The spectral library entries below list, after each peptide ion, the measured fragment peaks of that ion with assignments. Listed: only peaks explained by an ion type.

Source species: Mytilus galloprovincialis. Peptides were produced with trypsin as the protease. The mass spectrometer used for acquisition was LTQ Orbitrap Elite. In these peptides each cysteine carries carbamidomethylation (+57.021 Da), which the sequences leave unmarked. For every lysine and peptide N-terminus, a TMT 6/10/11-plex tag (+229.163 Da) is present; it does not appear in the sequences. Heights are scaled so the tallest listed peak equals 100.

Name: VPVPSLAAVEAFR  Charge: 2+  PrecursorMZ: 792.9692
- m/z 120.081 intensidad 8 imm. F
- m/z 175.119 intensidad 7 y1+
- m/z 230.170 intensidad 100 cleaved tag
- m/z 298.176 intensidad 4 internal-PSL
- m/z 301.244 intensidad 36 a1+
- m/z 329.239 intensidad 28 b1+
- m/z 369.214 intensidad 6 internal-PSLA
- m/z 393.225 intensidad 5 y3+
- m/z 426.292 intensidad 4 b2+
- m/z 440.251 intensidad 6 internal-PSLAA
- m/z 525.360 intensidad 5 b3+
- m/z 539.318 intensidad 4 internal-PSLAAV
- m/z 763.409 intensidad 4 y7+
- m/z 876.495 intensidad 4 y8+
- m/z 963.524 intensidad 5 y9+
- m/z 1060.578 intensidad 33 y10+
- m/z 1159.649 intensidad 4 y11+
- m/z 1256.700 intensidad 79 y12+
Match probability: 0.99